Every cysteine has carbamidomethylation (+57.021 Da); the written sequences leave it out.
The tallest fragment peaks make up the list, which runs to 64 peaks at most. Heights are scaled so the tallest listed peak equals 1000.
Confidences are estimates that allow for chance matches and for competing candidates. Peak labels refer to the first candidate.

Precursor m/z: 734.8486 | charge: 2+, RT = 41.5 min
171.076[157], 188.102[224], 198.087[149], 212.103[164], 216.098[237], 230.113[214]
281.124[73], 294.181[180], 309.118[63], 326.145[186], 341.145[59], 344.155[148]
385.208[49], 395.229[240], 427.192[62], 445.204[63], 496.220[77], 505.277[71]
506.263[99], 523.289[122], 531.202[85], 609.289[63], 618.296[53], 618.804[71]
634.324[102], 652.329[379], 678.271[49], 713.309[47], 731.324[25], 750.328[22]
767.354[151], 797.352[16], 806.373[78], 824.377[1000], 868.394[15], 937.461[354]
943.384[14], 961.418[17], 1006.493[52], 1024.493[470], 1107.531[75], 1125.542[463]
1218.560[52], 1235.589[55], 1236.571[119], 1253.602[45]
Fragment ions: 294.18 [y2 +FK] | 395.23 [y3 +T] | 523.29 [y4 +Q] | 652.33 [y5 +E] | 767.35 [y6 +D] | 824.38 [y7 +G] | 937.46 [y8 +I] | 1024.49 [y9 +S] | 1125.54 [y10 +T] | 1253.60 [y11 +Q] | 216.10 [b2 +NT] | 344.16 [b3 +Q] | 445.20 [b4 +T] | 505.28 [y4-H2O] | 506.26 [y4-NH3] | 634.32 [y5-H2O] | 750.33 [y6-NH3] | 806.37 [y7-H2O] | 1107.53 [y10-H2O] | 1235.59 [y11-H2O] | 1236.57 [y11-NH3] | 618.30 [y11-H2O 2+] | 198.09 [b2-H2O] | 326.15 [b3-H2O] | 427.19 [b4-H2O] | 188.10 [a2] | 212.10 [int TQ-H2O] | 230.11 [int TQ]
Call: NTQTSIGDEQTFK
Chance of being right: 0.99
Alternatives: nothing close
Molecular formula: C61H97N17O25 | Intensity explained: 85% | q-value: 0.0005 | Measured neutral mass: 1467.683 Da

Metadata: Sample: Salmo salar. Sample details: material: blood plasma. Digestion enzyme: trypsin. Acquisition was done on Q Exactive.